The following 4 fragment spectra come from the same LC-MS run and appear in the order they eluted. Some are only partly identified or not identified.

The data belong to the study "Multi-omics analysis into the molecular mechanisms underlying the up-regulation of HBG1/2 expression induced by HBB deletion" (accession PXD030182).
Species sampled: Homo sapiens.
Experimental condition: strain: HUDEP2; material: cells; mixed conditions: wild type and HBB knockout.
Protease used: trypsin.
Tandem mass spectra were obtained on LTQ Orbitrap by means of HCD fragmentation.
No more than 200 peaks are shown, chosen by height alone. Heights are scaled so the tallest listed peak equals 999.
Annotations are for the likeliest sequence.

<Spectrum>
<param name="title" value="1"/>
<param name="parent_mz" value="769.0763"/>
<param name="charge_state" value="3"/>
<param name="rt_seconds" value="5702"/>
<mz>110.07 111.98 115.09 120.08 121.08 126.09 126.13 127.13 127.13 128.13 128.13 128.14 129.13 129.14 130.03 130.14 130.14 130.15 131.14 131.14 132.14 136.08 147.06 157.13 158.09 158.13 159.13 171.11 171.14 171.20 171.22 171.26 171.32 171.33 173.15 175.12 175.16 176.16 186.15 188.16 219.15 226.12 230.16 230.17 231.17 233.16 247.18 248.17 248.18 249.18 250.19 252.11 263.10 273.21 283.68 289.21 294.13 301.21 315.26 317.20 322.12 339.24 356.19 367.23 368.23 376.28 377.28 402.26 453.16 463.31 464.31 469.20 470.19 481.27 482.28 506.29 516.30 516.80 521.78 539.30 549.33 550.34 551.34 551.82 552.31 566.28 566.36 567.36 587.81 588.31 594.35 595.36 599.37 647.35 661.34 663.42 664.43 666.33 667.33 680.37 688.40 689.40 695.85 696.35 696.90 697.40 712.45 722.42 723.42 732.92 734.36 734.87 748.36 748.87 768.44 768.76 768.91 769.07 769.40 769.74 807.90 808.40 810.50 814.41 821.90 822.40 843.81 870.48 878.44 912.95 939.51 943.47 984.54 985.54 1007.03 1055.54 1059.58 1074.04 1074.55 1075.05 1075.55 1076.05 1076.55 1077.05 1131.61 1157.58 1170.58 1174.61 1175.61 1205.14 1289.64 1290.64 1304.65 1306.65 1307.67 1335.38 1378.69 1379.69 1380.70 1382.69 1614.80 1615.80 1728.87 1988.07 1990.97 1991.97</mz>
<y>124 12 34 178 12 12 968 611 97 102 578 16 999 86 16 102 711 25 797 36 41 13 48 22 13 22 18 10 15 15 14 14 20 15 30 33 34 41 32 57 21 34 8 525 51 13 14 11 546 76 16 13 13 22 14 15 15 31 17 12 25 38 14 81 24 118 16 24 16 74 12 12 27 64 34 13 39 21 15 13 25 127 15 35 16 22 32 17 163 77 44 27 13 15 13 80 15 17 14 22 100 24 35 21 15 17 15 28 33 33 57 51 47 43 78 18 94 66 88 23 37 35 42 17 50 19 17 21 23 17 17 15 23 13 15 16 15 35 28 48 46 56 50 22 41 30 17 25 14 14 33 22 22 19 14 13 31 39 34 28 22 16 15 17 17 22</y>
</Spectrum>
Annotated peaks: 120.08 -> immonium F; 121.08 -> immonium F iso1; 126.13 -> tag reporter; 127.13 -> tag reporter; 127.13 -> tag reporter; 128.13 -> tag reporter; 128.13 -> tag reporter; 128.14 -> tag reporter; 129.13 -> tag reporter; 129.14 -> tag reporter; 130.14 -> tag reporter; 130.14 -> tag reporter; 130.15 -> tag reporter; 131.14 -> tag reporter; 131.14 -> tag reporter; 132.14 -> tag reporter iso1; 230.17 -> tag ion; 231.17 -> tag ion iso1; 273.21 -> a1; 301.21 -> b1; 376.28 -> y1; 377.28 -> y1 iso1; 402.26 -> b2; 463.31 -> y2; 464.31 -> y2 iso1; 470.19 -> internal-PQED; 521.78 -> b7-NH3(2+); 549.33 -> b3; 550.34 -> y3; 551.34 -> y3 iso1; 587.81 -> b8(2+); 588.31 -> b8(2+) iso1; 661.34 -> b9(2+); 663.42 -> y4; 664.43 -> y4 iso1; 688.40 -> b4-NH3; 689.40 -> b4-NH3 iso1; 748.36 -> b10(2+); 748.87 -> b10(2+) iso1; 769.07 -> precursor(3+); 769.40 -> precursor(3+) iso1; 810.50 -> y5; 821.90 -> b11(2+); 822.40 -> b11(2+) iso1; 878.44 -> b12(2+); 912.95 -> b13-H2O(2+); 984.54 -> y6; 985.54 -> y6 iso1; 1059.58 -> b7; 1131.61 -> y7; 1157.58 -> b8-NH3; 1174.61 -> b8; 1175.61 -> b8 iso1; 1304.65 -> b9-NH3
Proposed sequence: [+229.1629]-ATFRPQEDFC[+71.0371]FLSSK[+229.1629]
Confidence in the match: 90%
Alternatives: none in contention

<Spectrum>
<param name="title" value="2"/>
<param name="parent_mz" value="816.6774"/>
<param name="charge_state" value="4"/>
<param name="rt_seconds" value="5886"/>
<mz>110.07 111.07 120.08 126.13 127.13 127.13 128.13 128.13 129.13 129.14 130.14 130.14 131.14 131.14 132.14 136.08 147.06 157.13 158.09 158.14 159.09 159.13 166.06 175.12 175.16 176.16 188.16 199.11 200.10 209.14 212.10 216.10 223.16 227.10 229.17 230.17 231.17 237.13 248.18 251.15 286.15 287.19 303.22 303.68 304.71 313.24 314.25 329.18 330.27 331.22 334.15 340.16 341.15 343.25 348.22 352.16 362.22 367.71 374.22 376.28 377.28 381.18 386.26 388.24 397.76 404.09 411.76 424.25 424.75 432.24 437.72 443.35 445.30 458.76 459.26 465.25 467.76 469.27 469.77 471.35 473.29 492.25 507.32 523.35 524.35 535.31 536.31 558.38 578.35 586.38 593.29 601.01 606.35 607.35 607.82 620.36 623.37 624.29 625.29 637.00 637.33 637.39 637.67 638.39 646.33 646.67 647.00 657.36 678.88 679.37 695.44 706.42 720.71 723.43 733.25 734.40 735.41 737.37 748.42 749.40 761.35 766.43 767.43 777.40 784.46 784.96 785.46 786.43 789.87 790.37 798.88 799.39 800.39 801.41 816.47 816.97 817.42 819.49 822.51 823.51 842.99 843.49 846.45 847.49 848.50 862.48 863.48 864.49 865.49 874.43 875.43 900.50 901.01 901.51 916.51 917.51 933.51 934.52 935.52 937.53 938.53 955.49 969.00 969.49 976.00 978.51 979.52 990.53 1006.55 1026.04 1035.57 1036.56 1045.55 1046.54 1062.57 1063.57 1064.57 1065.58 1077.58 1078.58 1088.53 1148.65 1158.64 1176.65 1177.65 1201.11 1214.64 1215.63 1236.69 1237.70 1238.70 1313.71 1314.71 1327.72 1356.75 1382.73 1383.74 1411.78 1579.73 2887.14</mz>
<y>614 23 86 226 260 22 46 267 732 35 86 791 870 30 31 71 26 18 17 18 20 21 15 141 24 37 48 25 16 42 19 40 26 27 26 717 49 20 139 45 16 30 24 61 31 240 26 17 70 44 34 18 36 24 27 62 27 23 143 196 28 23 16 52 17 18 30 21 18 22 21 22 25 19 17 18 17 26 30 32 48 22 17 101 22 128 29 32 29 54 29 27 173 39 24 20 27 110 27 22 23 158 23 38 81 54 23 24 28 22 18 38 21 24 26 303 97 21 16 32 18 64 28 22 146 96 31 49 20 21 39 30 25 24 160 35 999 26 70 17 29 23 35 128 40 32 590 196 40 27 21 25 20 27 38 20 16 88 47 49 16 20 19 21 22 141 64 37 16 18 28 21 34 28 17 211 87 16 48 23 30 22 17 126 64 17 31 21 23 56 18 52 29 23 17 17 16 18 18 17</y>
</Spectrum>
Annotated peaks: 110.07 -> immonium H; 111.07 -> immonium H iso1; 120.08 -> immonium F; 126.13 -> tag reporter; 127.13 -> tag reporter; 127.13 -> tag reporter; 128.13 -> tag reporter; 128.13 -> tag reporter; 129.13 -> tag reporter; 129.14 -> tag reporter; 130.14 -> tag reporter; 130.14 -> tag reporter; 131.14 -> tag reporter; 131.14 -> tag reporter; 132.14 -> tag reporter iso1; 199.11 -> internal-PE-CO; 200.10 -> internal-AQ; 209.14 -> internal-HV-CO; 223.16 -> internal-LH-CO; 227.10 -> internal-PE; 230.17 -> tag ion; 231.17 -> tag ion iso1; 237.13 -> internal-HV; 251.15 -> internal-LH; 287.19 -> b1; 329.18 -> internal-QLS; 341.15 -> internal-PEN; 352.16 -> internal-HVD; 376.28 -> y1; 377.28 -> y1 iso1; 388.24 -> b2; 404.09 -> internal-HC[+47.9847]D; 432.24 -> y5(2+); 443.35 -> internal-K[+229.1629]L-CO; 445.30 -> internal-DK[+229.1629]-CO; 465.25 -> internal-LHVD; 471.35 -> internal-K[+229.1629]L; 473.29 -> internal-DK[+229.1629]; 507.32 -> a3; 523.35 -> y2; 524.35 -> y2 iso1; 535.31 -> b3; 536.31 -> b3 iso1; 578.35 -> a4; 586.38 -> internal-DK[+229.1629]L; 606.35 -> b4; 607.35 -> b4 iso1; 607.82 -> y8(2+); 620.36 -> y3-NH3; 624.29 -> internal-C[+47.9847]DK[+229.1629]; 625.29 -> internal-C[+47.9847]DK[+229.1629] iso1; 637.39 -> y3; 638.39 -> y3 iso1; 646.33 -> b13(3+); 646.67 -> b13(3+) iso1; 647.00 -> b13(3+) iso2; 657.36 -> b10(2+); 723.43 -> internal-DK[+229.1629]LH; 734.40 -> b5; 735.41 -> b5 iso1; 737.37 -> internal-C[+47.9847]DK[+229.1629]L; 748.42 -> y4-H2O; 749.40 -> y4-NH3; 766.43 -> y4; 767.43 -> y4 iso1; 777.40 -> y15(3+); 819.49 -> a6; 842.99 -> y10(2+); 843.49 -> y10(2+) iso1; 847.49 -> b6; 848.50 -> b6 iso1; 863.48 -> y5; 864.49 -> y5 iso1; 865.49 -> y5 iso2; 900.50 -> y11(2+); 901.01 -> y11(2+) iso1; 901.51 -> y11(2+) iso2; 916.51 -> b7-H2O; 917.51 -> b7-H2O iso1; 934.52 -> b7; 935.52 -> b7 iso1; 969.00 -> b13(2+); 969.49 -> b13(2+) iso1; 976.00 -> y12(2+); 978.51 -> y6; 979.52 -> y6 iso1; 1035.57 -> a8; 1036.56 -> a8 iso1; 1045.55 -> b8-H2O; 1046.54 -> b8-NH3; 1063.57 -> b8; 1064.57 -> b8 iso1; 1065.58 -> b8 iso2; 1077.58 -> y7; 1078.58 -> y7 iso1; 1148.65 -> a9; 1158.64 -> b9-H2O; 1176.65 -> b9; 1177.65 -> b9 iso1; 1201.11 -> b17(2+); 1214.64 -> y8; 1215.63 -> y8 iso1; 1313.71 -> b10; 1314.71 -> b10 iso1; 1327.72 -> y9; 1579.73 -> b12
Proposed sequence: [+229.1629]-GTFAQLSELHC[+47.9847]DK[+229.1629]LHVDPENFK[+229.1629]
Confidence in the match: 40%
Alternatives: none in contention

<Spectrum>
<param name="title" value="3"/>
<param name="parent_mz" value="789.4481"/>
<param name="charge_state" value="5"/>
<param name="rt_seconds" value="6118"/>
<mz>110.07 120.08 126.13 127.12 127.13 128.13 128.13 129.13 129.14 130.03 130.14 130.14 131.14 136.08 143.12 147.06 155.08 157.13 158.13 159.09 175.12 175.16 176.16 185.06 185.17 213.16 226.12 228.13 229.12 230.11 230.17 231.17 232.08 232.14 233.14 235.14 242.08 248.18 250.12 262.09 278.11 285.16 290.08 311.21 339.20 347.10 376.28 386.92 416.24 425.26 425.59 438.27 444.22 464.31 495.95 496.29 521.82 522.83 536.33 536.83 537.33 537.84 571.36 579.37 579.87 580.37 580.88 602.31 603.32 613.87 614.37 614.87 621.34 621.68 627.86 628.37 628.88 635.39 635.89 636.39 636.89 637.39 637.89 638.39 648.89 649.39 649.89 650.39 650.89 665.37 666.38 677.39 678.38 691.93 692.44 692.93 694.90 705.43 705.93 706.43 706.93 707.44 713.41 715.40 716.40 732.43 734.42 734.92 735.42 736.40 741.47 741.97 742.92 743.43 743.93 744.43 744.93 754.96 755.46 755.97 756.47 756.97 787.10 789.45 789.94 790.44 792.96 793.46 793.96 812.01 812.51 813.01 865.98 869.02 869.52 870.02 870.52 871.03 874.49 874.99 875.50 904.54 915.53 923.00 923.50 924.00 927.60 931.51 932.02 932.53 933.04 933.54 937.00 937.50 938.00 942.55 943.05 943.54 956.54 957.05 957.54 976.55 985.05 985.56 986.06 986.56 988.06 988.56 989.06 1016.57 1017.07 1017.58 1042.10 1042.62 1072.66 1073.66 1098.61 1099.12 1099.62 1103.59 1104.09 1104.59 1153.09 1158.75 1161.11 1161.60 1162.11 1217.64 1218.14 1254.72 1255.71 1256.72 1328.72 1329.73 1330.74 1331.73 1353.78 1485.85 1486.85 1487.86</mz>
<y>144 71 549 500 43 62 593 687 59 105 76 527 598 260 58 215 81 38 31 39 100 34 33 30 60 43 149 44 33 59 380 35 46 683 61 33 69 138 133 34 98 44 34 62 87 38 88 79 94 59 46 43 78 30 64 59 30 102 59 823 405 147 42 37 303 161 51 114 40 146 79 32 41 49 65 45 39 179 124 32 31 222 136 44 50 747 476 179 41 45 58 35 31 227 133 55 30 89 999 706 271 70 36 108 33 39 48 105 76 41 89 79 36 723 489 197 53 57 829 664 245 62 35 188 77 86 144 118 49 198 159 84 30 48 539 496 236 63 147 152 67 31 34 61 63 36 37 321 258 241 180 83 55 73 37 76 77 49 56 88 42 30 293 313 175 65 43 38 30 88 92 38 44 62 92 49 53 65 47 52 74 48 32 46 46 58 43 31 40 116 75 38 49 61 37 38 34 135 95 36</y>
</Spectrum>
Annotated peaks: 126.13 -> tag reporter; 127.12 -> tag reporter; 127.13 -> tag reporter; 128.13 -> tag reporter; 128.13 -> tag reporter; 129.13 -> tag reporter; 129.14 -> tag reporter; 130.14 -> tag reporter; 130.14 -> tag reporter; 131.14 -> tag reporter; 136.08 -> immonium Y; 155.08 -> internal-PG; 159.09 -> immonium W; 175.12 -> y1; 185.17 -> internal-IV-CO; 213.16 -> internal-IV; 226.12 -> internal-PGA; 228.13 -> internal-IN; 229.12 -> internal-ID; 230.17 -> tag ion; 231.17 -> tag ion iso1; 232.08 -> internal-C[+71.0371]G; 232.14 -> y2; 233.14 -> y2 iso1; 250.12 -> internal-NY-CO; 262.09 -> internal-DC[+71.0371]-CO; 278.11 -> internal-NY; 285.16 -> internal-GIN; 290.08 -> internal-DC[+71.0371]; 339.20 -> internal-PGAI; 347.10 -> internal-DC[+71.0371]G; 386.92 -> y6(3+); 416.24 -> b2; 425.26 -> y7(3+); 425.59 -> y7(3+) iso1; 438.27 -> internal-PGAIV; 444.22 -> y4; 495.95 -> y9(3+); 496.29 -> y9(3+) iso1; 536.83 -> b5(2+); 537.33 -> b5(2+) iso1; 537.84 -> b5(2+) iso2; 571.36 -> y6-NH3(2+); 579.87 -> y6(2+); 580.37 -> y6(2+) iso1; 580.88 -> y6(2+) iso2; 602.31 -> b3; 603.32 -> b3 iso1; 613.87 -> b7(2+); 614.37 -> b7(2+) iso1; 614.87 -> b7(2+) iso2; 621.34 -> y12(3+); 621.68 -> y12(3+) iso1; 637.39 -> y7(2+); 637.89 -> y7(2+) iso1; 638.39 -> y7(2+) iso2; 649.39 -> b8(2+); 649.89 -> b8(2+) iso1; 650.39 -> b8(2+) iso2; 650.89 -> b8(2+) iso3; 694.90 -> y8(2+); 705.93 -> b9(2+); 706.43 -> b9(2+) iso1; 706.93 -> b9(2+) iso2; 707.44 -> b9(2+) iso3; 715.40 -> b4; 716.40 -> b4 iso1; 734.42 -> y9-H2O(2+); 734.92 -> y9-NH3(2+); 735.42 -> y9-NH3(2+) iso1; 743.43 -> y9(2+); 743.93 -> y9(2+) iso1; 744.43 -> y9(2+) iso2; 744.93 -> y9(2+) iso3; 755.46 -> b10(2+); 755.97 -> b10(2+) iso1; 756.47 -> b10(2+) iso2; 756.97 -> b10(2+) iso3; 792.96 -> y10(2+); 793.46 -> y10(2+) iso1; 793.96 -> y10(2+) iso2; 812.01 -> b11(2+); 812.51 -> b11(2+) iso1; 813.01 -> b11(2+) iso2; 865.98 -> y11-NH3(2+); 869.52 -> b12(2+); 870.02 -> b12(2+) iso1; 870.52 -> b12(2+) iso2; 871.03 -> b12(2+) iso3; 874.49 -> y11(2+); 874.99 -> y11(2+) iso1; 875.50 -> y11(2+) iso2; 923.00 -> y12-NH3(2+); 923.50 -> y12-NH3(2+) iso1; 924.00 -> y12-NH3(2+) iso2; 927.60 -> internal-DK[+229.1629]K[+229.1629]P; 931.51 -> y12(2+); 932.02 -> y12(2+) iso1; 956.54 -> b13(2+); 957.05 -> b13(2+) iso1; 957.54 -> b13(2+) iso2; 976.55 -> b14-NH3(2+); 985.05 -> b14(2+); 985.56 -> b14(2+) iso1; 986.06 -> b14(2+) iso2; 986.56 -> precursor(4+); 988.06 -> y13(2+); 988.56 -> y13(2+) iso1; 989.06 -> y13(2+) iso2; 1016.57 -> y14(2+); 1017.07 -> y14(2+) iso1; 1017.58 -> y14(2+) iso2; 1042.62 -> internal-PDDK[+229.1629]K[+229.1629]; 1072.66 -> b5; 1073.66 -> b5 iso1; 1098.61 -> b16(2+); 1099.12 -> b16(2+) iso1; 1099.62 -> b16(2+) iso2; 1103.59 -> y15(2+); 1104.09 -> y15(2+) iso1; 1104.59 -> y15(2+) iso2; 1158.75 -> y6; 1161.11 -> y16(2+); 1161.60 -> y16(2+) iso1; 1162.11 -> y16(2+) iso2; 1217.64 -> y17(2+); 1218.14 -> y17(2+) iso1; 1485.85 -> y9; 1486.85 -> y9 iso1; 1487.86 -> y9 iso2
Proposed sequence: [+229.1629]-GEWIK[+229.1629]PGAIVIDC[+71.0371]GINYVPDDK[+229.1629]K[+229.1629]PN[+0.9840]GR
Confidence in the match: 90%
Alternatives: none in contention

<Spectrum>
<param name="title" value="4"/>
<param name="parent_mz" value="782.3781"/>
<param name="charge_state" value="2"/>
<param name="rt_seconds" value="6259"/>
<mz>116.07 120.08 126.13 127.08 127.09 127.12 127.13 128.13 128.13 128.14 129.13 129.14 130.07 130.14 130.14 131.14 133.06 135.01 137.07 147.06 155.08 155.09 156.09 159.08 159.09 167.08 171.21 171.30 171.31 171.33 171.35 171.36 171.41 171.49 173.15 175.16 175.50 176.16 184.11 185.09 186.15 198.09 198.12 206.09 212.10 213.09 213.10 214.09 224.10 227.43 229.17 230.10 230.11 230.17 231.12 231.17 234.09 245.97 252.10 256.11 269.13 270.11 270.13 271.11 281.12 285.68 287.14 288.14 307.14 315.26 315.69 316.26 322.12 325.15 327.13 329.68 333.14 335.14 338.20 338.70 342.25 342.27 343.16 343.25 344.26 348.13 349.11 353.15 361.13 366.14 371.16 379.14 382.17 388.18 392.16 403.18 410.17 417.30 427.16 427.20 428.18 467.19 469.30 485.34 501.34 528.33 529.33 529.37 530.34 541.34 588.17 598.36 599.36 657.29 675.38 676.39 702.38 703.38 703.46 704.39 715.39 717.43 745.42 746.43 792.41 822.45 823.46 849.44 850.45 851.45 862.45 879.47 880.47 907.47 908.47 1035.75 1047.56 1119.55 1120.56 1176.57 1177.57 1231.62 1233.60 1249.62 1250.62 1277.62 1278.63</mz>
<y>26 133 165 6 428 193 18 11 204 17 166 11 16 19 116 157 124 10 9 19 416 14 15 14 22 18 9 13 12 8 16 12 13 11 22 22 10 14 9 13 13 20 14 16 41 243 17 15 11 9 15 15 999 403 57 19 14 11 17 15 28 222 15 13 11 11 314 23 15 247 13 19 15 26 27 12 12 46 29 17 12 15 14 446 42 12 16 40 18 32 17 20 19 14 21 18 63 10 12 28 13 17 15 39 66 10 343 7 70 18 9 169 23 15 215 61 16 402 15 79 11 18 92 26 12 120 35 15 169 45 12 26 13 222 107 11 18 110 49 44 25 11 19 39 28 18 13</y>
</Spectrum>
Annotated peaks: 120.08 -> immonium F; 126.13 -> tag reporter; 127.09 -> internal-GP-CO; 127.12 -> tag reporter; 127.13 -> tag reporter; 128.13 -> tag reporter; 128.13 -> tag reporter; 128.14 -> tag reporter; 129.13 -> tag reporter; 129.14 -> tag reporter; 130.14 -> tag reporter; 130.14 -> tag reporter; 131.14 -> tag reporter; 133.06 -> y1; 155.08 -> internal-GP; 156.09 -> internal-GP iso1; 159.08 -> internal-GT; 159.09 -> immonium W; 212.10 -> y2-H2O; 213.09 -> y2-NH3; 214.09 -> y2-NH3 iso1; 230.11 -> y2; 230.17 -> tag ion; 231.12 -> y2 iso1; 231.17 -> tag ion iso1; 269.13 -> y3-H2O; 270.11 -> y3-NH3; 271.11 -> y3-NH3 iso1; 287.14 -> y3; 288.14 -> y3 iso1; 315.26 -> a1; 316.26 -> a1 iso1; 322.12 -> internal-C[+71.0371]F; 327.13 -> internal-GPDG; 333.14 -> internal-WC[+71.0371]-CO; 343.25 -> b1; 344.26 -> b1 iso1; 361.13 -> internal-WC[+71.0371]; 371.16 -> y4-NH3; 379.14 -> internal-C[+71.0371]FG; 388.18 -> y4; 427.20 -> y5-H2O; 428.18 -> y5-NH3; 501.34 -> a2; 529.33 -> b2; 530.34 -> b2 iso1; 657.29 -> y7; 675.38 -> a3; 676.39 -> a3 iso1; 703.38 -> b3; 704.39 -> b3 iso1; 822.45 -> a4; 823.46 -> a4 iso1; 850.45 -> b4; 851.45 -> b4 iso1; 879.47 -> a5; 880.47 -> a5 iso1; 907.47 -> b5; 908.47 -> b5 iso1; 1119.55 -> b7; 1120.56 -> b7 iso1; 1176.57 -> b8; 1177.57 -> b8 iso1; 1249.62 -> a9; 1250.62 -> a9 iso1; 1277.62 -> b9; 1278.63 -> b9 iso1
Proposed sequence: [+229.1629]-IWC[+71.0371]FGPDGTGPN
Confidence in the match: 90%
Alternatives: none in contention